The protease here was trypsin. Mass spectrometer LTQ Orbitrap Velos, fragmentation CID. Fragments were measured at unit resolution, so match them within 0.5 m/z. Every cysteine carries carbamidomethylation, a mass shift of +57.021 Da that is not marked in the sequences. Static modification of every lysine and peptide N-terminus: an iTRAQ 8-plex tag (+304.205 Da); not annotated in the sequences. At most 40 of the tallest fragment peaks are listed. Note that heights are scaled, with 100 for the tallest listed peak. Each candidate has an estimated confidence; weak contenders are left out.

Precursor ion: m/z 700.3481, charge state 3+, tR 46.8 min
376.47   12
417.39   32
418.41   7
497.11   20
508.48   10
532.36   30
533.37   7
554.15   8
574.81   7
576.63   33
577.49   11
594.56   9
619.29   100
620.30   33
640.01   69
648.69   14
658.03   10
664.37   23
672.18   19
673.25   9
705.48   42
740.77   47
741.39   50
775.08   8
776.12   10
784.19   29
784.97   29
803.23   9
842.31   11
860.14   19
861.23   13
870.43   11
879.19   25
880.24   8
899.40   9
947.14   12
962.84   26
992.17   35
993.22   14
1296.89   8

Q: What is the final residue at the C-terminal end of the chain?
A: R, arginine.

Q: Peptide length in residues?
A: Its length is 19 residues.

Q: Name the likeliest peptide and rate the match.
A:
1. ASLSTDICSGLASDGGGAR: 99%

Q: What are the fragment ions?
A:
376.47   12 b1+
417.39   32 y5+
418.41   7 y5+ isotope
497.11   20 ?
508.48   10 ?
532.36   30 y6+
533.37   7 y6+ isotope
554.15   8 y12++
574.81   7 ?
576.63   33 ?
577.49   11 ?
594.56   9 ?
619.29   100 y7+
620.30   33 ?
640.01   69 b10-H2O++
648.69   14 b10++
658.03   10 ?
664.37   23 ?
672.18   19 y8-H2O+
673.25   9 y8-H2O+ isotope
705.48   42 b11++
740.77   47 b12++
741.39   50 ?
775.08   8 ?
776.12   10 ?
784.19   29 ?
784.97   29 ?
803.23   9 y9+
842.31   11 ?
860.14   19 ?
861.23   13 ?
870.43   11 b15++
879.19   25 ?
880.24   8 ?
899.40   9 b16++
947.14   12 ?
962.84   26 b18++
992.17   35 ?
993.22   14 ?
1296.89   8 b10+

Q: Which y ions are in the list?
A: y5, y6, y7, y9 and y12.

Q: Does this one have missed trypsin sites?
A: None present.